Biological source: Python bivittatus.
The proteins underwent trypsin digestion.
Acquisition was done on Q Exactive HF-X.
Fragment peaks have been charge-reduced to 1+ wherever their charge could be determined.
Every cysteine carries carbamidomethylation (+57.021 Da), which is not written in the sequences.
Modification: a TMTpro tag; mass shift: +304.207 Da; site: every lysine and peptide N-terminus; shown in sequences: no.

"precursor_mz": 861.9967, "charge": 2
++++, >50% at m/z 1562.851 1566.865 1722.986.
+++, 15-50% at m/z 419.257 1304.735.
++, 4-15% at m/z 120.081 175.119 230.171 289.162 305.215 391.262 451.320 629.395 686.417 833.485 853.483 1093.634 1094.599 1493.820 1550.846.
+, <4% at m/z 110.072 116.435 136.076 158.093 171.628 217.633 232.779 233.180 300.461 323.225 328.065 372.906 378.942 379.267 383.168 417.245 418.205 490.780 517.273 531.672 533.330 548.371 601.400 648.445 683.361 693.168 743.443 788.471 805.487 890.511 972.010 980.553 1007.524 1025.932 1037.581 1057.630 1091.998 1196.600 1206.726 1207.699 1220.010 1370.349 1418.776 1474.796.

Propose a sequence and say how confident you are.
NPLGFFLLVEGGR (99%)

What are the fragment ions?
prec (1722.986), y12 (1304.735), b1 (419.257), y10 (1094.599), y3 (289.162), a1 (391.262), tag ion (305.215), immonium F (120.081), y1 (175.119), b3 (629.395), b5 (833.485), b4 (686.417), prec-NH3 2+ (853.483), b7 (1093.634), b6 (980.553), y8 (890.511), b8 (1206.726), a5 (805.487), y4 (418.205), a3 (601.400), y5 (517.273), y1-NH3 (158.093), y9 (1037.581), y7 (743.443)

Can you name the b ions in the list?
b1, b3, b4, b5, b6, b7 and b8.

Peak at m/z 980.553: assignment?
Ion b6 is the peak at m/z 980.553: the first 6 residues (NPLGFF), charge 1+.